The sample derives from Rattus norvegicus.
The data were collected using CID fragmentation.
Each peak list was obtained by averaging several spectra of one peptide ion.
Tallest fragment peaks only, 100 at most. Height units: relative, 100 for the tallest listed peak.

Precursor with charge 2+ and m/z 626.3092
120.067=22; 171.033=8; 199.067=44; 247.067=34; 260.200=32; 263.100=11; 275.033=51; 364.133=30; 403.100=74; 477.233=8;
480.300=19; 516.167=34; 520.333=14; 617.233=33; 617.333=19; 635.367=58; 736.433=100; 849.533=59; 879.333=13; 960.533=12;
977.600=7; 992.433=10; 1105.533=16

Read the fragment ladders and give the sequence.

The precursor ion at m/z 626.3092 carries charge 2+, so its neutral mass is 1250.604 Da.

Starting from water plus a proton (19.018), the y series reads from the C-terminus:
y2 260.200: +241.182 = a gap consistent with K + L/I
y4 520.333: +260.133 = a gap consistent with F + L/I, or L/I + M(+15.99), or P + Y
y5 635.367: +115.034 = D
y6 736.433: +101.066 = T
y7 849.533: +113.100 = L/I
y8 977.600: +128.067 = Q
From the last y ion to the whole peptide (MH+): 274.01 = a gap that this step does not resolve

b series (read from the N-terminus; start 1.007, a proton):
b? 403.100: +402.093 = a gap that this step does not resolve
b? 617.233: +214.133 = a gap consistent with L/I + T
b? 879.333: +262.100 = a gap consistent with D + F, or M + M
b? 992.433: +113.100 = L/I
b? 1105.533: +113.100 = L/I
The last b ion falls 128.07 short of MH+ minus water, which corresponds to K

Joining the ladders at b 879.333 and y 520.333: 147.05 = F

So far the sequence reads {274.01}QLTDFLLK, with masses in place of the unread parts. Each L may be isoleucine.

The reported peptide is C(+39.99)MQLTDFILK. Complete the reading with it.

C(+39.99)M accounts for the 274.01 gap (calc. 274.045).
Its calculated mass is 1250.604 Da, and the precursor gives 1250.604.

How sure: near certain
Annotation: 736.433 (y6), 403.100 (b3), 849.533 (y7), 635.367 (y5), 247.067 (a2), 617.233 (b5), 260.200 (y2), 617.333 (prec-H2O++), 480.300 (y8-H2O++), 1105.533 (b9), 520.333 (y4), 879.333 (b7), 960.533 (y8-NH3), 992.433 (b8), 477.233 (int. LTDF), 977.600 (y8)